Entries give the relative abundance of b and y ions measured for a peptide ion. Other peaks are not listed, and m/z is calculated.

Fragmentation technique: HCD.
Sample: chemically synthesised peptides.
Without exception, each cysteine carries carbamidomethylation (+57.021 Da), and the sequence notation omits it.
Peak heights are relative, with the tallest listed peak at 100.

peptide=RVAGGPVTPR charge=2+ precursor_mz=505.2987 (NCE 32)
175.119 / 49 = y1
256.177 / 6 = b2
269.658 / 8 = b6 2+
272.172 / 41 = y2
369.716 / 24 = b8 2+
373.219 / 8 = y3
441.257 / 35 = b5
569.341 / 10 = y5
626.362 / 10 = y6
637.378 / 55 = b7
683.383 / 29 = y7
738.426 / 92 = b8
754.421 / 88 = y8
853.489 / 100 = y9

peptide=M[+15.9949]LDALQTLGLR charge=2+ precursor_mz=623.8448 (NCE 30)
175.119 / 7 = y1
261.127 / 41 = b2
288.203 / 4 = y2
345.224 / 25 = y3
376.154 / 27 = b3
447.191 / 30 = b4
458.309 / 12 = y4
559.356 / 30 = y5
560.275 / 8 = b5
687.415 / 58 = y6
800.499 / 40 = y7
871.536 / 42 = y8
986.563 / 100 = y9
1099.647 / 11 = y10

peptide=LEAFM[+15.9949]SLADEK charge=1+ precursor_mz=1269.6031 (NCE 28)
243.134 / 12 = b2
276.155 / 20 = y2
314.171 / 25 = b3
391.182 / 20 = y3
461.239 / 18 = b4
462.219 / 60 = y4
575.304 / 57 = y5
608.275 / 22 = b5
662.336 / 100 = y6
695.307 / 27 = b6
808.391 / 34 = b7
809.371 / 34 = y7
879.428 / 25 = b8
956.439 / 24 = y8
994.455 / 77 = b9
1027.476 / 46 = y9
1123.498 / 23 = b10
1156.519 / 8 = y10

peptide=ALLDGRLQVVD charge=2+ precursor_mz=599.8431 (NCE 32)
134.045 / 5 = y1
185.128 / 66 = b2
233.113 / 36 = y2
298.213 / 5 = b3
332.182 / 3 = y3
413.239 / 5 = b4
434.256 / 13 = b8 2+
483.790 / 7 = b9 2+
626.362 / 8 = b6
739.446 / 6 = b7
786.447 / 42 = y7
867.505 / 79 = b8
901.474 / 86 = y8
966.573 / 93 = b9
1014.558 / 100 = y9
1065.641 / 4 = b10

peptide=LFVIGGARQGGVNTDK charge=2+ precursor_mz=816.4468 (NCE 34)
147.113 / 14 = y1
261.160 / 100 = b2
262.140 / 13 = y2
360.228 / 32 = b3
363.187 / 11 = y3
477.230 / 10 = y4
551.784 / 1 = y11 2+
576.299 / 2 = y5
580.294 / 10 = y12 2+
633.320 / 2 = y6
636.836 / 18 = y13 2+
686.371 / 20 = y14 2+
690.342 / 4 = y7
759.905 / 10 = y15 2+
814.493 / 4 = b8
818.400 / 2 = y8
942.552 / 2 = b9
974.501 / 4 = y9
999.573 / 2 = b10
1045.538 / 3 = y10
1056.595 / 3 = b11
1102.560 / 10 = y11
1155.663 / 7 = b12
1159.581 / 53 = y12
1269.706 / 8 = b13
1272.666 / 33 = y13
1370.754 / 3 = b14
1371.734 / 17 = y14
1485.781 / 11 = b15
1518.802 / 1 = y15